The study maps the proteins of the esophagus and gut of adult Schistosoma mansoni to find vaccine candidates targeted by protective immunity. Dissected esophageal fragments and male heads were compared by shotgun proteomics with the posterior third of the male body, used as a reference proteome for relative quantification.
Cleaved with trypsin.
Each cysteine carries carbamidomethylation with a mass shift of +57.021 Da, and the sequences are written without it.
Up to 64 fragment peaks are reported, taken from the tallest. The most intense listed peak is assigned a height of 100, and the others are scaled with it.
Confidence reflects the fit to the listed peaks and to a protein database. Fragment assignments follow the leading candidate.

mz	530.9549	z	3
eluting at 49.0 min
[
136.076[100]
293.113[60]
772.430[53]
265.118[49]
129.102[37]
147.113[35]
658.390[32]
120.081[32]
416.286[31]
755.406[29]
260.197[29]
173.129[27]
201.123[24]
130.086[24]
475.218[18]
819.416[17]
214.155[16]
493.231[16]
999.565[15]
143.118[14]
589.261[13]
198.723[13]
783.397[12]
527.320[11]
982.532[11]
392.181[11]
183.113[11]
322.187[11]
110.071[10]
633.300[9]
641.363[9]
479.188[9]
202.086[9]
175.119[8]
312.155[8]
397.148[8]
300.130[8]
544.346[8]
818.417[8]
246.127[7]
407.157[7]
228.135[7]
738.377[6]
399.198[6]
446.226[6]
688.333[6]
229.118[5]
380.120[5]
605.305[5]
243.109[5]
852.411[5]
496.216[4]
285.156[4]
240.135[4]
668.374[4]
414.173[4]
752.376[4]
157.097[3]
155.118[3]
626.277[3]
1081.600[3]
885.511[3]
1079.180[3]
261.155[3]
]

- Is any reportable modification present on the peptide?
  Nope.

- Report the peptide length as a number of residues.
  Residues: 15.

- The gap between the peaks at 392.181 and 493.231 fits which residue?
  The gap is 101.050, which matches threonine (T), residue mass 101.048.

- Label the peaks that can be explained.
  y1 +K 147.113
y2 +L 260.197
y4 +GV 416.286
y5 +Q 544.346
y6 +N 658.390
y7 +N 772.430
y8 +L 885.511
y10 +GG 999.565
b2 +YE 293.113
b3 +V 392.181
b4 +T 493.231
y1-H2O 129.102
y1-NH3 130.086
y5-NH3 527.320
y6-NH3 641.363
y7-NH3 755.406
y10-NH3 982.532
y11-NH3 1081.600
b4-H2O 475.218
b7-H2O 688.333
a2 265.118
VG internal 157.097
VT-CO internal 173.129
VT-H2O internal 183.113
VT internal 201.123
LN internal 228.135
EV internal 229.118
NQ internal 243.109
GLN internal 285.156
NQG internal 300.130
GLNN internal 399.198
NNQG internal 414.173
immonium Y 136.076

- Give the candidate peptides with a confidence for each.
  YEVTVGGLNNQGVLK - confident

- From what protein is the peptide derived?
  Basement membrane-specific heparan sulfate proteoglycan core protein (A0A5K4F322), residues 3376 to 3390; the same sequence is also encoded elsewhere (other genes: 1).

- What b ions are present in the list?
  b2, b3 and b4.

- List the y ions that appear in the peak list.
  y1, y2, y4, y5, y6, y7, y8 and y10.

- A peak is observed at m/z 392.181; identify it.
  The signal at m/z 392.181 corresponds to b3, namely the first 3 residues (YEV), charge 1+.